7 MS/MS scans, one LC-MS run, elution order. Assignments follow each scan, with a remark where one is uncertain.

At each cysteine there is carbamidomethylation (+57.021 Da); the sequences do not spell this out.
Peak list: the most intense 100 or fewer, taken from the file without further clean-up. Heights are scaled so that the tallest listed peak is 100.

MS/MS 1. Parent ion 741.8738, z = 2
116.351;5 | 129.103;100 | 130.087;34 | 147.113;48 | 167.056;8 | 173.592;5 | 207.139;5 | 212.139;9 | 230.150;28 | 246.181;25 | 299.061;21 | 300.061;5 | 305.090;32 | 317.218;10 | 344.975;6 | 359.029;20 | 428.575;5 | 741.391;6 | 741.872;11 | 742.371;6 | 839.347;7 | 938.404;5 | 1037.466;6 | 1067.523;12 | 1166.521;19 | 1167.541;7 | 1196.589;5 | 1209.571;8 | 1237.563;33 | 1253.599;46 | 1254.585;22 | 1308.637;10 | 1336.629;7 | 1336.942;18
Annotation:
mz,ion
129.103,y1-H2O
130.087,y1-NH3
147.113,y1
212.139,b2-H2O
230.150,b2
246.181,y2
317.218,y3
741.872,p^2+
742.371,p^2+ isotope
839.347,b9
938.404,b10
1067.523,y11
1166.521,b12
1196.589,y12
1209.571,a13
1237.563,b13
1253.599,y13
1308.637,a14
1336.629,b14
Proposed sequence: TKGEAGTGDVVEAVK with a sodium ion in place of a proton (+21.982 Da) (unlocalised), 90%
Observed mass: 1481.733 Da

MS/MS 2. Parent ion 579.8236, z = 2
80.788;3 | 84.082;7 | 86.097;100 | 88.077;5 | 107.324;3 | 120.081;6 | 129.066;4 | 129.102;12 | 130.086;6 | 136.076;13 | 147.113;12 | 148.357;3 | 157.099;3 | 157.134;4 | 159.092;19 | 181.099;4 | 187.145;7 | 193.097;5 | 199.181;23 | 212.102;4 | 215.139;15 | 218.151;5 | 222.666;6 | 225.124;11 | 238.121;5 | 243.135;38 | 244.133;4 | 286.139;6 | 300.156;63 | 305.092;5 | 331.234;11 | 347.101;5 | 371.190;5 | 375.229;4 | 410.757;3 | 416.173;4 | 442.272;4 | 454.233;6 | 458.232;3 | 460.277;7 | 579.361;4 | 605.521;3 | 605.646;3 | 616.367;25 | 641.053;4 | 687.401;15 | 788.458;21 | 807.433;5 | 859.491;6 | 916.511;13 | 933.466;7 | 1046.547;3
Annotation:
mz,ion
84.082,immonium K-NH3
86.097,immonium L/I
129.066,GA internal
129.102,y1-H2O
130.086,y1-NH3
147.113,y1
157.099,GV internal
215.139,a2
218.151,y2
225.124,b2-H2O
243.135,b2
286.139,GVE internal
300.156,b3
331.234,y3
371.190,b4
442.272,y4-H2O
454.233,b5-H2O
460.277,y4
616.367,y6
687.401,y7
788.458,y8
859.491,y9
916.511,y10
Proposed sequence: (fo)-TLGATAGVELAK, 85%
Modified residues: formylation on the N-terminus | Chemical formula: C50H87N13O18 | Monoisotopic mass: 1157.6292 Da | Matched intensity: 70% | Cleavages seen: 9 of 11 | Observed mass: 1157.633 Da

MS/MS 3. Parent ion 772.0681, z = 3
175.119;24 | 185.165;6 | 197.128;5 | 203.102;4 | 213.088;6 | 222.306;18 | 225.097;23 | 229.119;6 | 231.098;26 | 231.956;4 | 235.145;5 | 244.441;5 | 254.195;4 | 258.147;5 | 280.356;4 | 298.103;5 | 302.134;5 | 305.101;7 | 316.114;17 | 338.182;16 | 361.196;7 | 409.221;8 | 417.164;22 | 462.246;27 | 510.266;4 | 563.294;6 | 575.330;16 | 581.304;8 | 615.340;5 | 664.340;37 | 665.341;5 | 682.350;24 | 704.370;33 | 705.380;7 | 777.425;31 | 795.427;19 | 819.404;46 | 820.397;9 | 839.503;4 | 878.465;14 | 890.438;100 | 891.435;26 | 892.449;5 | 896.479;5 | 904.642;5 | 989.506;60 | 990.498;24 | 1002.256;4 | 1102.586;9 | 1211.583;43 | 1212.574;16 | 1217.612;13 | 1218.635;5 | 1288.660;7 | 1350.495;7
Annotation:
mz,ion
175.119,y1
203.102,TE-CO internal
213.088,TE-H2O internal
225.097,b2
229.119,DL internal
231.098,TE internal
298.103,EAD-H2O internal
302.134,TEA internal
316.114,EAD internal
338.182,b3
361.196,y2
409.221,b4
417.164,TEAD internal
462.246,y3
510.266,b5
563.294,b6-H2O
575.330,y4
581.304,b6
664.340,b7-H2O
665.341,b7-H2O isotope
682.350,b7
704.370,y5
705.380,y5 isotope
777.425,b8-H2O
795.427,b8
819.404,y6
878.465,b9-H2O
890.438,y7
891.435,y7 isotope
896.479,b9
989.506,y8
1102.586,y9
1211.583,b12
1217.612,y10
1288.660,y11
Proposed sequence: SHLATATITEADLVADEITWR selected as M+1, 99%
Modified residues: none | Chemical formula: C101H161N27O35 | Monoisotopic mass: 2312.1648 Da | Matched intensity: 83% | Cleavages seen: 19 of 20 | Observed mass: 2313.182 Da (M+1 peak)

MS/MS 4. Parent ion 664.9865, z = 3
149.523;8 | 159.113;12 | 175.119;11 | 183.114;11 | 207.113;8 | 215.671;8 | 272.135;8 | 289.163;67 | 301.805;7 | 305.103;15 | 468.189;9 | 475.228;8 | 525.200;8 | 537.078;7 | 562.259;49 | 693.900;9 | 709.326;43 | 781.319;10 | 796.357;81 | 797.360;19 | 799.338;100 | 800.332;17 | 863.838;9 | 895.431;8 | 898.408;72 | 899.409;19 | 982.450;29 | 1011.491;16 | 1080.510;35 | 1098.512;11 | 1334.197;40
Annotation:
mz,ion
175.119,y1
272.135,y2-NH3
289.163,y2
475.228,y4
562.259,y5
709.326,y6
781.319,b7-H2O
796.357,y7
797.360,y7 isotope
799.338,b7
895.431,y8
898.408,b8
899.409,b8 isotope
982.450,y9
1011.491,b9
1080.510,b10-H2O
1098.512,b10
Proposed sequence: (fo)-FVGHTNDVLSVSFSADNR, 75%
Observed mass: 1991.938 Da

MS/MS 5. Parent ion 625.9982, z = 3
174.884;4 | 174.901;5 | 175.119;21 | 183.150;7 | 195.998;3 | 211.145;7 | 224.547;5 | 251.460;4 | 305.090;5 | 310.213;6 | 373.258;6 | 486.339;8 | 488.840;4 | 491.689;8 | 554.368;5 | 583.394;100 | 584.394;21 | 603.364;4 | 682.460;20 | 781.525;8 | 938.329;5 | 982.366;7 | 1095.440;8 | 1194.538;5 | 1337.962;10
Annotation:
mz,ion
175.119,y1
183.150,PL-CO internal
211.145,PL internal
310.213,VPL internal
373.258,y3
486.339,y4
583.394,y5
584.394,y5 isotope
682.460,y6
781.525,y7
982.366,b9
1095.440,b10
1194.538,b11
Proposed sequence: AETLGVEEDIVVPLVVR with a calcium ion in place of two protons (+37.947 Da) (unlocalised), 40%
Observed mass: 1874.973 Da

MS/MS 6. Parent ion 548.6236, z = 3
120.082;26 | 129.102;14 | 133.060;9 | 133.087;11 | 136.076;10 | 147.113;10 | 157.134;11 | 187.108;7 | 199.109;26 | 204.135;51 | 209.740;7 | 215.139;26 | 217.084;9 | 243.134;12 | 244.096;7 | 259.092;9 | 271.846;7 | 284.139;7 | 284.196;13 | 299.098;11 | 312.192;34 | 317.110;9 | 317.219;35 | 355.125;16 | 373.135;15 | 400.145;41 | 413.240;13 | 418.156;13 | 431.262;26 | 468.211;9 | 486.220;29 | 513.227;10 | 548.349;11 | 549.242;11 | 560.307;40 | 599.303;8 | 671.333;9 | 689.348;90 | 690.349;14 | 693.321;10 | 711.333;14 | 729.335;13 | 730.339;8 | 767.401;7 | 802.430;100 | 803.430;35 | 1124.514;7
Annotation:
mz,ion
129.102,y1-H2O
147.113,y1
187.108,y2-NH3
199.109,b2
204.135,y2
215.139,LT internal
217.084,TD internal
243.134,IE internal
244.096,EN internal
259.092,EE internal
284.196,a3
299.098,DNS-H2O internal
312.192,b3
317.110,DNS internal
317.219,y3
355.125,EEN-H2O internal
373.135,EEN internal
413.240,b4
418.156,TDNS internal
431.262,y4
486.220,IEEN internal
560.307,y5
671.333,y6-H2O
689.348,y6
690.349,y6 isotope
711.333,b7-H2O
729.335,b7
730.339,b7 isotope
802.430,y7
803.430,y7 isotope
Proposed sequence: (fo)-VALTDNSIIEENLGK, 90%
Modified residues: formylation on the N-terminus | Chemical formula: C70H118N18O27 | Monoisotopic mass: 1642.8414 Da | Matched intensity: 78% | Cleavages seen: 11 of 14 | Observed mass: 1642.849 Da

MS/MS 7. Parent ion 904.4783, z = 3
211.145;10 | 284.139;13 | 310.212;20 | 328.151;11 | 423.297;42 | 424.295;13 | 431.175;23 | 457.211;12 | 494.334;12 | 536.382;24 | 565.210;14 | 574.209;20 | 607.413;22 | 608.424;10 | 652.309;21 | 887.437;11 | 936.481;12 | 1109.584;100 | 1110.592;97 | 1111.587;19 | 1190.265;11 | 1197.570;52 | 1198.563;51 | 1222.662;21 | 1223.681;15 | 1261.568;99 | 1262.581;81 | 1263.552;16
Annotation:
mz,ion
211.145,b2
310.212,b3
328.151,PTE internal
423.297,b4
457.211,y3
494.334,PVLIA internal
536.382,b5
607.413,b6
1109.584,b11
1110.592,b11 isotope
1111.587,b11 2nd isotope
1222.662,b12
1261.568,y10
1262.581,y10 isotope
Proposed sequence: IPVLIAN(deam)GSQDLLLPTENSYLM(ox)YK selected as M+2, 85%
Modified residues: deamidation on N7 and oxidation on M22 | Chemical formula: C123H197N27O39S | Monoisotopic mass: 2708.3983 Da | Matched intensity: 67% | Cleavages seen: 9 of 23 | Observed mass: 2710.413 Da (M+2 peak)

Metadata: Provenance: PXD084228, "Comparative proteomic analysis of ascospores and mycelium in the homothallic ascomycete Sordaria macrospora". Material from Sordaria macrospora was analysed. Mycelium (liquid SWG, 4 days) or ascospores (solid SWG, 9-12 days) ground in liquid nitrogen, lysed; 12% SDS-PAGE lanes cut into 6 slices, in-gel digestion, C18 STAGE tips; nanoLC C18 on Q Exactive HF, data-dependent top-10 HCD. Experimental condition: genotype: wild type; medium: SWG medium. The proteins were cleaved with trypsin. Setup: Q Exactive HF, HCD.